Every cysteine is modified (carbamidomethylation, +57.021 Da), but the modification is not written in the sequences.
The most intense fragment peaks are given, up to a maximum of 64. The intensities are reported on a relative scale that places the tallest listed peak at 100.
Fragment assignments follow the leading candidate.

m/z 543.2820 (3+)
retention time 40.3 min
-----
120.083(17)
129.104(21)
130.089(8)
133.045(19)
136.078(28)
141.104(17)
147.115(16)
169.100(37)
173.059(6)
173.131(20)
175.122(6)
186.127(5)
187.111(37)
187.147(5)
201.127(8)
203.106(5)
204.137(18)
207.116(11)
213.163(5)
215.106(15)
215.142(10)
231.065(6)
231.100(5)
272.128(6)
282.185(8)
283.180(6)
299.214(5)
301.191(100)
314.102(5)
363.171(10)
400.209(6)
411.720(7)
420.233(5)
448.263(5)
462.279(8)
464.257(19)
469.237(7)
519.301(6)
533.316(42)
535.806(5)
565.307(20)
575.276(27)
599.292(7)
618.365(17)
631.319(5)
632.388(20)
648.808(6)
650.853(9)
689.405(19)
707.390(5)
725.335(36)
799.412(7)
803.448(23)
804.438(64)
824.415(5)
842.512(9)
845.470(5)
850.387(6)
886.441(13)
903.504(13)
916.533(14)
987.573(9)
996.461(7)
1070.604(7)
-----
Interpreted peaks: 129.104 = y(1)-18 | 130.089 = y(1)-17 | 133.045 = immonium C(cam) | 136.078 = immonium Y | 141.104 = b(3)-18^2+ | 147.115 = y(1) | 169.100 = b(2)-17 | 173.059 = internal-GD | 186.127 = b(2) | 187.111 = y(2)-17 | 204.137 = y(2) | 215.106 = internal-DV | 272.128 = internal-VGD | 282.185 = b(3)-17 | 283.180 = y(3)-18 | 299.214 = b(3) | 301.191 = y(3) | 363.171 = y(6)^2+ | 462.279 = b(4) | 464.257 = y(4) | 533.316 = b(5) | 565.307 = y(5) | 575.276 = y(11)-17^2+ | 632.388 = b(6) | 689.405 = b(7) | 725.335 = y(6) | 804.438 = b(8) | 824.415 = y(7) | 903.504 = b(9) | 996.461 = y(9)
Ranking:
- KGIYAVGDVCTYPGK, probability 99%
Formula: C73H114N18O22S | Monoisotopic mass: 1626.8076 Da | Error: +10.2 ppm | Neutral mass: 1626.824 Da | Order taken from the database: K1-G2

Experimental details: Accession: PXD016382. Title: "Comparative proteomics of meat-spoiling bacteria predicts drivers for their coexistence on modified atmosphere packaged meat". Sample details: material: bacterial cells; medium: meat simulation medium; time: exponential growth phase. Enzyme: trypsin. The measurements used Q Exactive HF-X as the mass spectrometer and HCD for fragmentation.